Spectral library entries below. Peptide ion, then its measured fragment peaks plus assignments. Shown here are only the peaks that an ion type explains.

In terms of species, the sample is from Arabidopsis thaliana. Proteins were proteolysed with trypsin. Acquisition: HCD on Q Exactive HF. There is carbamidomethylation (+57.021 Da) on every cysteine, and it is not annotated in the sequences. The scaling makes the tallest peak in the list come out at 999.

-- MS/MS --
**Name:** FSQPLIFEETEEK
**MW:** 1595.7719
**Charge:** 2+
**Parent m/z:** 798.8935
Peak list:
1234.619(999) = y(10)
101.071(516) = Imm-Q
911.398(474) = y(7)
120.081(440) = Imm-F
345.156(320) = b(3)-H2O
211.145(160) = int. PL
764.335(140) = y(6)
617.812(135) = y(10)(2+)
672.835(122) = y(11)-H2O(2+)
183.149(103) = int. PL-CO
506.243(99) = y(4)
217.097(96) = b(2)-H2O
324.228(95) = int. PLI
207.112(91) = a(2)
363.166(89) = b(3)
635.287(86) = y(5)
235.107(82) = b(2)
216.098(76) = int. SQ
1137.567(38) = y(9)
147.113(32) = y(1)
129.102(31) = y(1)-H2O
276.156(30) = y(2)
729.384(28) = int. PLIFEE
471.299(24) = int. PLIF
258.143(24) = y(2)-H2O
Match confidence: confident

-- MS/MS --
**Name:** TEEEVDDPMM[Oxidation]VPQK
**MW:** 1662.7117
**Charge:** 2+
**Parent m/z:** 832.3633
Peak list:
372.224(999) = y(3)
231.098(643) = b(2)
846.422(635) = y(7)
1076.476(423) = y(9)
489.182(380) = b(4)
360.141(334) = b(3)
203.103(315) = a(2)
259.093(261) = int. EE
1175.548(167) = y(10)
226.119(146) = int. PQ
147.113(144) = y(1)
358.164(141) = int. EEV
201.123(123) = int. EV-CO
475.204(122) = int. PMM[Oxidation]V
258.145(111) = y(2)-NH3
229.118(99) = int. EV
588.247(91) = b(5)
782.421(87) = y(7)-CH4SO
213.087(83) = b(2)-H2O
241.082(81) = int. EE-H2O
1012.476(80) = y(9)-CH4SO
1304.583(78) = y(11)
342.131(73) = b(3)-H2O
388.136(69) = int. EEE
376.136(65) = int. PMM[Oxidation]
618.328(62) = y(5)
560.255(60) = a(5)
129.103(58) = y(1)-H2O
Match confidence: probable

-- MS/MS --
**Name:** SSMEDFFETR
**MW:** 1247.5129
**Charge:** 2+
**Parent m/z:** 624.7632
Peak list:
104.053(999) = Imm-M
814.372(962) = y(6)
943.415(861) = y(7)
699.346(625) = y(5)
552.278(481) = y(4)
276.167(451) = y(2)
1074.455(346) = y(8)
147.077(335) = a(2)
288.101(333) = b(3)-H2O
261.090(332) = int. ME
405.209(288) = y(3)
175.072(285) = b(2)
233.095(210) = int. ME-CO
175.119(191) = y(1)
376.118(184) = int. MED
102.055(169) = Imm-E
120.081(165) = Imm-F
925.402(157) = y(7)-H2O
191.085(122) = int. SM-CO
219.080(119) = int. SM
306.112(77) = b(3)
435.158(37) = b(4)
Match confidence: confident

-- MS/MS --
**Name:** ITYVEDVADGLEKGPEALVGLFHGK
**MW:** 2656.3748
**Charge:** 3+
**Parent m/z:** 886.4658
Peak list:
360.192(999) = b(3)-H2O
136.076(970) = Imm-Y
1091.068(883) = y(21)(2+)
1222.134(787) = y(23)(2+)
187.144(661) = a(2)
215.139(619) = b(2)
919.494(608) = y(18)(2+)
1140.600(589) = y(22)(2+)
1026.541(522) = y(20)(2+)
658.367(506) = y(6)
235.144(471) = int. YV-CO
826.465(394) = y(16)(2+)
1224.669(384) = y(12)
969.030(340) = y(19)(2+)
378.204(336) = b(3)
883.980(317) = y(17)(2+)
263.139(316) = int. YV
341.191(315) = y(3)
757.441(286) = y(7)
197.128(285) = b(2)-H2O
1272.652(254) = y(24)(2+)
449.275(233) = a(4)
265.118(228) = int. TY
129.102(201) = y(1)-H2O
237.124(197) = int. TY-CO
870.515(186) = y(8)
477.269(181) = b(4)
507.209(178) = int. YVED
1082.054(176) = y(21)-H2O(2+)
488.261(170) = y(4)
721.342(157) = b(6)
1167.645(153) = y(11)
344.144(134) = int. VED
364.188(127) = int. TYV
204.134(80) = y(2)
676.892(79) = y(13)(2+)
110.071(75) = Imm-H
941.564(74) = y(9)
584.331(70) = y(11)(2+)
493.230(69) = int. TYVE
415.181(66) = int. EDVA
820.407(60) = b(7)
601.348(60) = y(5)
1352.770(59) = y(13)
Match confidence: confident

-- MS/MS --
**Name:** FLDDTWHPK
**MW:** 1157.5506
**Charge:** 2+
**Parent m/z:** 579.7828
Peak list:
120.081(999) = Imm-F
233.165(718) = a(2)
898.407(452) = y(7)
110.072(415) = Imm-H
129.102(211) = y(1)-H2O
244.166(200) = y(2)
783.377(158) = y(6)
1011.487(85) = y(8)
261.158(69) = b(2)
567.303(54) = y(4)
147.113(52) = y(1)
381.223(47) = y(3)
Match confidence: confident